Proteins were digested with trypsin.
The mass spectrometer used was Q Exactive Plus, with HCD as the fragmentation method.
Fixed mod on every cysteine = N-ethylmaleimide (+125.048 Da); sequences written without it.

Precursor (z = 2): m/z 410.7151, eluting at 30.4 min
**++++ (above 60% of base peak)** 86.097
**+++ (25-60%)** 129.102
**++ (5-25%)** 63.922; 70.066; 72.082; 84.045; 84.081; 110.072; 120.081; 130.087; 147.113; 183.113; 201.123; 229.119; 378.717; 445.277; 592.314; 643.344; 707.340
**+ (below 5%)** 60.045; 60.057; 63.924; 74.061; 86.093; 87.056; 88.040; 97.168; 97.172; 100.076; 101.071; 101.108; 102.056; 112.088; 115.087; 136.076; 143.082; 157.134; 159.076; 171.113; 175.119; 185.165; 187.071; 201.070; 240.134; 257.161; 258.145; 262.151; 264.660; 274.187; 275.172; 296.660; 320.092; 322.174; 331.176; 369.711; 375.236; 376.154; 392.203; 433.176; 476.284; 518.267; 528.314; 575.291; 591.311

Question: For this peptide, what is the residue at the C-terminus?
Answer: Residue: lysine (K).

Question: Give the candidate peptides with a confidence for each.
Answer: LDM[Oxidation]GIQK (very strong, 99%)

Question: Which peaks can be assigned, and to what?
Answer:
- 147.113: y1
- 275.172: y2
- 445.277: y4
- 592.314: y5
- 296.660: y5²⁺
- 707.340: y6
- 229.119: b2
- 376.154: b3
- 433.176: b4
- 129.102: y1-H2O
- 130.087: y1-NH3
- 257.161: y2-H2O
- 258.145: y2-NH3
- 528.314: y5-CH4SO
- 575.291: y5-NH3
- 264.660: y5-CH4SO²⁺
- 643.344: y6-CH4SO
- 201.123: a2
- 378.717: precursor-CH4SO²⁺
- 171.113: internal GI
- 320.092: internal DM[Oxidation]G
- 84.045: immonium Q-NH3
- 84.081: immonium K-NH3
- 86.097: immonium L/I
- 88.040: immonium D
- 101.071: immonium Q
- 101.108: immonium K